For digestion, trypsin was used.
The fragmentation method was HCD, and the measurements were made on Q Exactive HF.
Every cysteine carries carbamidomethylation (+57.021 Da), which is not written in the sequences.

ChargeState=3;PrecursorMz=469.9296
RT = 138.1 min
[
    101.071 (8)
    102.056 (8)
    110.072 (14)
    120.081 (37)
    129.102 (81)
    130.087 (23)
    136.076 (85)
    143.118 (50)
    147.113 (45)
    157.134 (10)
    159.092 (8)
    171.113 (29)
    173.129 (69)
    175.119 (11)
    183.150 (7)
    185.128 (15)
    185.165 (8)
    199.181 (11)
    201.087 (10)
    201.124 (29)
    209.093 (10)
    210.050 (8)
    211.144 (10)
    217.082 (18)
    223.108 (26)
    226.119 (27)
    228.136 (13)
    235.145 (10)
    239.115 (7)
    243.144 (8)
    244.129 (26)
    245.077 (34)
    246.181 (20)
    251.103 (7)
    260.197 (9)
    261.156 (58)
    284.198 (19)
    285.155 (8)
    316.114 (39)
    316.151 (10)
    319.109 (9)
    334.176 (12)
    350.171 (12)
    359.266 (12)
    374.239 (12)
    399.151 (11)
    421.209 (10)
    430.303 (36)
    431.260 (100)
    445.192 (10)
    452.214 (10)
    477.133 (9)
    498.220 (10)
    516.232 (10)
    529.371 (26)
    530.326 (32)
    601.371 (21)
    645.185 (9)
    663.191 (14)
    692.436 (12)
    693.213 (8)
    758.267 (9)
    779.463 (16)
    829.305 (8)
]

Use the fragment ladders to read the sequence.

Taking the precursor at m/z 469.9296 with its charge of 3+, we get a neutral mass of 1406.767 Da.

y ions read from the C-terminal end; the starting point is water plus a proton (19.018):
y1 147.113: +128.095 = K
y2 246.181: +99.068 = V
y3 359.266: +113.085 = L/I
y4 430.303: +71.037 = A
y5 529.371: +99.068 = V
y6 692.436: +163.065 = Y
y7 779.463: +87.027 = S
Gap from the last y ion to MH+: 628.31 = a gap of unknown composition

b ladder, starting at 1.007 for a proton, read from the N-terminus:
b2 201.124: +200.117 = a gap (could be L/I + S, or T + V, in either order)
b3 316.151: +115.027 = D
b4 445.192: +129.041 = E
b5 516.232: +71.040 = A

Joining the ladders at b 516.232 and y 779.463: 113.09 = L/I

Putting the steps together: [200.117]DEALSYVALVK. This is not a full sequence. Mass does not tell L from I, so L stands for either.

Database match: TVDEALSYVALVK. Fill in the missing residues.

- TV: calculated 200.116, observed 200.117
Its calculated mass is 1406.766 Da, and the precursor gives 1406.767.

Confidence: firm, 99%
Peak assignments:
  102.056 Imm-E
  129.102 y(1)-H2O
  130.087 y(1)-NH3
  136.076 Imm-Y
  147.113 y(1)
  173.129 a(2)
  201.124 b(2)
  246.181 y(2)
  284.198 int(VAL)
  316.114 int(DEA)
  316.151 b(3)
  334.176 int(YVA)
  350.171 int(SYV)
  359.266 y(3)
  421.209 int(SYVA)
  430.303 y(4)
  445.192 b(4)
  498.220 b(5)-H2O
  516.232 b(5)
  529.371 y(5)
  692.436 y(6)
  779.463 y(7)